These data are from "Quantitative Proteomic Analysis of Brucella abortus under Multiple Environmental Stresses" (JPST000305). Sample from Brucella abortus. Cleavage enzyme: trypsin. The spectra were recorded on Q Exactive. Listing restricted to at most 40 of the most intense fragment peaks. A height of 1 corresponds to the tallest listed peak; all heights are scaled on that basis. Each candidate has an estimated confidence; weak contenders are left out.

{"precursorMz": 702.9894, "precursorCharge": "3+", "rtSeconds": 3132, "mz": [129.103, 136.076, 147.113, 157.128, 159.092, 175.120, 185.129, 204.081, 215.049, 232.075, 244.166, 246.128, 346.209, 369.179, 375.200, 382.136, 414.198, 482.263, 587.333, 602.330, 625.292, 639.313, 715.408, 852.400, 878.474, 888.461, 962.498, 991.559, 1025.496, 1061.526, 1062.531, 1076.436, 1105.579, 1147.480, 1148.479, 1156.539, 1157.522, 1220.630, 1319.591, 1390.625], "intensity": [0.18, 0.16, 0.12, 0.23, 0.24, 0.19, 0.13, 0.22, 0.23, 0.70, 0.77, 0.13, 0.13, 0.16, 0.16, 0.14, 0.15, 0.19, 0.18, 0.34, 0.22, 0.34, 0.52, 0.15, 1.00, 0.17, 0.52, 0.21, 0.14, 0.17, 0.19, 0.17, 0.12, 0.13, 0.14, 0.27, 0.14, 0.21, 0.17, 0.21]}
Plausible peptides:
1. AC[Carbamidomethyl]IDTGVAYMDTAIHEDPK (90%)
Theoretical neutral mass: 2105.9398 Da
Precursor mass error: +3.1 ppm
Backbone bonds with an ion: 8 of 18
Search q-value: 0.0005
Species: Brucella abortus
Neutral mass: 2105.946 Da
Residues the ladder does not order: A1-C2, I3-V7, D11-I14, H15-D17
Annotated peaks: y(2) = 244.166 | b(2) = 232.075 | y(10) = 1156.539 | a(2) = 204.081 | y(5) = 625.292 | y(12) = 1390.625 | y(1)-H2O = 129.103 | y(11) = 1319.591 | immonium Y = 136.076 | int HED = 382.136 | y(9) = 1025.496 | y(1) = 147.113